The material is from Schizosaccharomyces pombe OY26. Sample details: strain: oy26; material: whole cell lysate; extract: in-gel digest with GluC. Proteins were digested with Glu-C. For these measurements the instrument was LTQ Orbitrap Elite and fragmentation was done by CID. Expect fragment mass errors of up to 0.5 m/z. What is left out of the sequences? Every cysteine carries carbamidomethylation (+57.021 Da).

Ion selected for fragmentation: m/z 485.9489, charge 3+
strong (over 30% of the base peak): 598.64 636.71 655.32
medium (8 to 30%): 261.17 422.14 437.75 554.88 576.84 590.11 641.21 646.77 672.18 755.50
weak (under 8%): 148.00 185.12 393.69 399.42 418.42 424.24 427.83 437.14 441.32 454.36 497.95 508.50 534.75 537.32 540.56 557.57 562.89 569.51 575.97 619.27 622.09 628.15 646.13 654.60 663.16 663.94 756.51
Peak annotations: 655.32 b11^2+, 598.64 b10^2+, 636.71 y10^2+, 672.18 y11^2+, 755.50 b6, 261.17 y2, 148.00 y1, 569.51 b5, 756.51 b6 iso1, 185.12 b2, 454.36 b4
Putative peptide: LAIRDWKIAQLE
Confidence in the match: 99%
Mods: none
Elemental formula: C67H110N18O18
Cleavages seen: 7 of 11
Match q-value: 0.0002
From protein: Coronin-like protein crn1 (crn1, O13923)
Residues: 575-586
Protein's organism: Schizosaccharomyces pombe
Neutral mass: 1454.825 Da
Stretches of unproven order: I3-R4, K7-Q10